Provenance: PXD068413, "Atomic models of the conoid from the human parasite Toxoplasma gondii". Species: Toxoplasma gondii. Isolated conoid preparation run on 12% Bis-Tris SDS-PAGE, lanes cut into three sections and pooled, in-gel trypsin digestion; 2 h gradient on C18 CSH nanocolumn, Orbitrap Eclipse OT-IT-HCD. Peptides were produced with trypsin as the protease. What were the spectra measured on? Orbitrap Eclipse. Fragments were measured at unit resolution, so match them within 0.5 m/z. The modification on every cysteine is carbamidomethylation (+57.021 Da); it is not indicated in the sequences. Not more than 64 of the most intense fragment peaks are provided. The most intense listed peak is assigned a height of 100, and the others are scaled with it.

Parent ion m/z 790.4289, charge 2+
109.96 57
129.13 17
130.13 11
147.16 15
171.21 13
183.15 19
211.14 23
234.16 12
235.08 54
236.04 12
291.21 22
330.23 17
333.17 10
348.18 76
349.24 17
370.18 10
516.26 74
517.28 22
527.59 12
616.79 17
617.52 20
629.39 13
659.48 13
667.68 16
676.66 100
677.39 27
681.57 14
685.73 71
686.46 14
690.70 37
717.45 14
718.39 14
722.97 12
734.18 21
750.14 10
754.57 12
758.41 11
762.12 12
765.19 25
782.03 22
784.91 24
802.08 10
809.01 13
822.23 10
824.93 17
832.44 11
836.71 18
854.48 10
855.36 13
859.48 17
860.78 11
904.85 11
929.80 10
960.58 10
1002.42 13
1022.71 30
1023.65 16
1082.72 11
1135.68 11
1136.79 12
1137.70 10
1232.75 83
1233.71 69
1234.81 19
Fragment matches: 109.96 (H immonium); 129.13 (y1-H2O+); 147.16 (y1+); 183.15 (a2+); 211.14 (b2+); 234.16 (y2+); 291.21 (y3+); 330.23 (b3-H2O+); 348.18 (b3+); 516.26 (y5+); 517.28 (y5+ iso1); 629.39 (y6+); 685.73 (y12++); 734.18 (y13++); 758.41 (y7+); 859.48 (y8+); 1022.71 (y9+); 1023.65 (y9+ iso1); 1135.68 (y10+); 1232.75 (y11+); 1233.71 (y11+ iso1)
Matches:
1. IPHPLYTELPQGSK (prob. 0.99)
Modifications: none | Monoisotopic mass: 1578.8406 Da | Mass error: +1.7 ppm | Matched intensity: 48% | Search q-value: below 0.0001 | Protein: Uncharacterized protein (TGME49_201760, A0A125YUC9) | Protein positions: 63-76 | Species: Toxoplasma gondii | Measured neutral mass: 1578.843 Da | Order not shown by the fragments: P10-Q11